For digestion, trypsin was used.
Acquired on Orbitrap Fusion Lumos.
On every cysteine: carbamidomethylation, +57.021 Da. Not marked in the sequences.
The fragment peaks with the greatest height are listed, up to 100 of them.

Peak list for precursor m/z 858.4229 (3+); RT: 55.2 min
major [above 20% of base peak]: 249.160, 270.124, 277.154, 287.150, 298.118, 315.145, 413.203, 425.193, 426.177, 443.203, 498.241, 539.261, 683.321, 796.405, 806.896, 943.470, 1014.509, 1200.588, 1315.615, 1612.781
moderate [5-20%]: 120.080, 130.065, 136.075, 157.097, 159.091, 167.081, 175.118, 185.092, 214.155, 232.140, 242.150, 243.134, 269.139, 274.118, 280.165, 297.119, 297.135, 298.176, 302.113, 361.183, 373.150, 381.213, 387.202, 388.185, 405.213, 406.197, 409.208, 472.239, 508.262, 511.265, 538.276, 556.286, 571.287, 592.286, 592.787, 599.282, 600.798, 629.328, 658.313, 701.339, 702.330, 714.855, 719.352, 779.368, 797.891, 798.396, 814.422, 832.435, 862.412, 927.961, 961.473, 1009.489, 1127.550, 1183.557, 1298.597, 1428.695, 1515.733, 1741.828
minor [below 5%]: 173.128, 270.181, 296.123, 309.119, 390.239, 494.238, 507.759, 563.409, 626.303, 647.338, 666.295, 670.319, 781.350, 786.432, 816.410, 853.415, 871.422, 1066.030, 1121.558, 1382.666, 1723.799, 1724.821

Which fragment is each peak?
- y1 +R, 175.12
- y2 +G, 232.14
- y3 +E, 361.18
- y4 +H, 498.24
- y5 +Q, 626.30
- y6 +G, 683.32
- y7 +L, 796.41
- y8 +F, 943.47
- y8^2, 472.24
- y9 +A, 1014.51
- y9^2, 507.76
- y10 +W, 1200.59
- y10^2, 600.80
- y11 +N[Deamidated], 1315.62
- y11^2, 658.31
- y12 +I, 1428.70
- y12^2, 714.86
- y13 +S, 1515.73
- y14 +P, 1612.78
- y14^2, 806.90
- y15 +E, 1741.83
- y15^2, 871.42
- y16^2 +I, 927.96
- y17^2 +Y, 1009.49
- y18^2 +I, 1066.03
- b2 +QW, 315.15
- b3 +Q, 443.20
- b4 +I, 556.29
- b5 +Y, 719.35
- b6 +I, 832.44
- b7 +E, 961.47
- y6-NH3, 666.30
- y10-NH3, 1183.56
- y10-NH3^2, 592.29
- y11-NH3, 1298.60
- y14-H2O^2, 797.89
- y15-H2O^2, 862.41
- y19-NH3^2, 1121.56
- b2-H2O, 297.14
- b2-NH3, 298.12
- b3-H2O, 425.19
- b3-NH3, 426.18
- b4-H2O, 538.28
- b4-NH3, 539.26
- b5-H2O, 701.34
- b5-NH3, 702.33
- b6-H2O, 814.42
- b9-H2O, 1127.55
- a2, 287.15
- internal-PS-CO, 157.10
- internal-PS-H2O, 167.08
- internal-PS, 185.09
- internal-QI-CO, 214.16
- internal-QI, 242.15
- internal-IE, 243.13
- internal-IY-CO, 249.16
- internal-N[Deamidated]W-CO, 274.12
- internal-IY, 277.15
- internal-PSI-H2O, 280.17
- internal-PSI, 298.18
- internal-N[Deamidated]W, 302.11
- internal-N[Deamidated]WA, 373.15
- internal-YIE-H2O, 388.19
- internal-IYI, 390.24
- internal-QIY, 405.21
- internal-YIE, 406.20
- internal-PSIN[Deamidated], 413.20
- internal-PSIN[Deamidated]W, 599.28
- internal-PSIN[Deamidated]WA, 670.32
- F immonium, 120.08
- Y immonium, 136.08
- W immonium, 159.09
- y10-NH3^2 isotope, 592.79
- y14-H2O^2 isotope, 798.40

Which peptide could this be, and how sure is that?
{"QWQIYIEPSIN[Deamidated]WAFLGQHEGR": "confident"}

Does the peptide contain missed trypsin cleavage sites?
Count: 0.

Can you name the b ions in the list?
b2, b3, b4, b5, b6 and b7.